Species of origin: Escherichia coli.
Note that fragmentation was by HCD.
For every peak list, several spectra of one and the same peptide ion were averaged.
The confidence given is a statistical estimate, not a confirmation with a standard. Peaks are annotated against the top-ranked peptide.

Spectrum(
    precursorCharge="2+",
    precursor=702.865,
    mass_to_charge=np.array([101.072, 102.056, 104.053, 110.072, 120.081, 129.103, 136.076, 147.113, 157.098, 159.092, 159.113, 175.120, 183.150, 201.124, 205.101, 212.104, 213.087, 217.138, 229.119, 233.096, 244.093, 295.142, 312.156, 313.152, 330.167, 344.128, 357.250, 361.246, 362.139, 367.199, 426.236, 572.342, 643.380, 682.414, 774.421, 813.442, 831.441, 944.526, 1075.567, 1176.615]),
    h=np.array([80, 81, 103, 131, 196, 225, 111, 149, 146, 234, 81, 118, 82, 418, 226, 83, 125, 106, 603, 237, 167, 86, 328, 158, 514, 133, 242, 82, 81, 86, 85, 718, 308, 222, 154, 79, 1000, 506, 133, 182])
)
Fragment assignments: {"102.056": "Imm-E", "104.053": "Imm-M", "129.103": "y1-H2O", "147.113": "y1", "201.124": "a2", "205.101": "TM-CO internal", "212.104": "PN internal", "229.119": "b2", "233.096": "TM internal", "295.142": "PNT-H2O internal", "312.156": "b3-H2O", "313.152": "PNT internal", "330.167": "b3", "344.128": "ETM-H2O internal", "361.246": "y3", "362.139": "ETM internal", "426.236": "PNTL internal", "572.342": "y5", "643.380": "y6", "774.421": "y7", "831.441": "y8", "944.526": "y9", "1075.567": "y10", "1176.615": "y11"}
Sequence: VETMLGMAPNTLK, very high
Theoretical neutral mass: 1403.7153 Da